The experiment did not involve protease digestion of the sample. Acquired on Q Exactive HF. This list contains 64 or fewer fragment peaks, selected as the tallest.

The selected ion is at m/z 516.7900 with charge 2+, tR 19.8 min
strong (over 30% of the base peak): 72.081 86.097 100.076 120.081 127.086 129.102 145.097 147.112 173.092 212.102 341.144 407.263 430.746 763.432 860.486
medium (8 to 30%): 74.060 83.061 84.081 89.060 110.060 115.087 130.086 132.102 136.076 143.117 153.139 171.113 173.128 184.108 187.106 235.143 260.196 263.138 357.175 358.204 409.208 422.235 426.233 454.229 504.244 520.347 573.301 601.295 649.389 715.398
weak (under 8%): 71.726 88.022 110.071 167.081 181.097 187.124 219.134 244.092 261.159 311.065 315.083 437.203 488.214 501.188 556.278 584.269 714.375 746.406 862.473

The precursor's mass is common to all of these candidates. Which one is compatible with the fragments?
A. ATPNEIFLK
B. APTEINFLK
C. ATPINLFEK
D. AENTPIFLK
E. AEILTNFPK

A
Match counts for b and y ions: 9 for A, 5 for B, 5 for C, 4 for D and 1 for E.

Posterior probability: 99%
Fragment ions: {"74.06": "immonium T", "84.08": "immonium K-NH3", "86.10": "immonium L/I", "120.08": "immonium F", "129.10": "y1-H2O", "130.09": "y1-NH3", "145.10": "a2", "147.11": "y1", "173.09": "b2", "184.11": "int PN-CO", "212.10": "int PN", "244.09": "int NE", "260.20": "y2", "261.16": "int IF", "341.14": "int PNE", "357.18": "int NEI", "407.26": "y3", "422.24": "y7-NH3^2", "430.75": "y7^2", "454.23": "int PNEI", "504.24": "int NEIF", "520.35": "y4", "601.30": "int PNEIF", "649.39": "y5", "714.38": "int PNEIFL", "746.41": "y6-NH3", "763.43": "y6", "860.49": "y7"}